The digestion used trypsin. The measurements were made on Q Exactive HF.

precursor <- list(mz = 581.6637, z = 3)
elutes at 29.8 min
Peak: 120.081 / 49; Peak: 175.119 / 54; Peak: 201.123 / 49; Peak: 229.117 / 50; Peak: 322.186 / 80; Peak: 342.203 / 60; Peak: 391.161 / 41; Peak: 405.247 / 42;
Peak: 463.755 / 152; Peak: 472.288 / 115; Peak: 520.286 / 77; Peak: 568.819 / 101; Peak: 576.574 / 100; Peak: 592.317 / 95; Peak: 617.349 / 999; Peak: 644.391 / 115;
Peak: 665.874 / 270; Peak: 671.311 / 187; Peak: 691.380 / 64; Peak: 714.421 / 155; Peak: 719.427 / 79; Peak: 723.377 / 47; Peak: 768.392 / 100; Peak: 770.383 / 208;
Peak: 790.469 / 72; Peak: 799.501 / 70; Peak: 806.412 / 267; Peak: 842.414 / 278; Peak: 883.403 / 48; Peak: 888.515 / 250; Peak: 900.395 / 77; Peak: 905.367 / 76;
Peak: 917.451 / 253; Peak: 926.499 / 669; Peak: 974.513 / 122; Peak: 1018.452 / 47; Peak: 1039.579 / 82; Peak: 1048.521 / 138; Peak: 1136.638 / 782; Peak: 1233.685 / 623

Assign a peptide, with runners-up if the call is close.
LDIAPPPLPDNKPLSR, 99%

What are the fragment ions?
y1 at 175.119; a2 at 201.123; b2 at 229.117; b3 at 342.203; internal PPPL at 405.247; y8++ at 463.755; y4 at 472.288; y10++ at 568.819; y11++ at 617.349; y12++ at 665.874; y6 at 714.421; y8 at 926.499; y9 at 1039.579; y10 at 1136.638; y11 at 1233.685